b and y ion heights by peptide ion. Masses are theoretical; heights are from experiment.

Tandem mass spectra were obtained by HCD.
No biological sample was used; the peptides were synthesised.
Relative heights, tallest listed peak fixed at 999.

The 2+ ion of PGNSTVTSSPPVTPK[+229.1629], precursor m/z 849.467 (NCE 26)
269.124 : 90 (b3+),
356.156 : 90 (b4+),
376.276 : 50 (y1+),
457.204 : 60 (b5+),
473.328 : 410 (y2+),
556.273 : 120 (b6+),
574.376 : 160 (y3+),
657.320 : 100 (b7+),
673.445 : 30 (y4+),
744.352 : 70 (b8+),
770.497 : 120 (y5+),
831.384 : 210 (b9+),
867.550 : 999 (y6+),
954.582 : 180 (y7+),
1041.614 : 120 (y8+),
1124.558 : 20 (b12+),
1142.662 : 210 (y9+),
1225.606 : 30 (b13+),
1241.730 : 50 (y10+)

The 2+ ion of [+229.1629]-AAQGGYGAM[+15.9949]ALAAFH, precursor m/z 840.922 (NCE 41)
156.077 : 999 (y1+),
301.207 : 150 (b1+),
303.145 : 230 (y2+),
372.244 : 140 (b2+),
374.182 : 70 (y3+),
445.219 : 50 (y4+),
500.303 : 160 (b3+),
557.324 : 80 (b4+),
614.346 : 280 (b5+),
777.409 : 170 (b6+),
834.431 : 260 (b7+),
905.468 : 300 (b8+),
1052.503 : 40 (b9+),
1123.540 : 40 (b10+)

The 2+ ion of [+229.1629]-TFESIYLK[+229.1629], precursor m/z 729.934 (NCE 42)
331.218 : 779 (b1+),
376.276 : 999 (y1+),
478.286 : 290 (b2+),
489.360 : 549 (y2+),
607.329 : 689 (b3+),
652.423 : 519 (y3+),
694.361 : 869 (b4+),
765.507 : 100 (y4+),
807.445 : 350 (b5+),
852.539 : 140 (y5+),
970.508 : 220 (b6+),
981.582 : 50 (y6+),
1083.592 : 70 (b7+),
1128.650 : 50 (y7+)

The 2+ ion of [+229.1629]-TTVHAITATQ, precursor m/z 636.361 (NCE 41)
147.076 : 120 (y1+),
248.124 : 90 (y2+),
331.218 : 40 (b1+),
370.219 : 390 (b5++),
426.761 : 30 (b6++),
432.266 : 170 (b2+),
477.285 : 20 (b7++),
531.334 : 999 (b3+),
668.393 : 290 (b4+),
739.430 : 170 (b5+),
852.514 : 30 (b6+),
953.562 : 10 (b7+)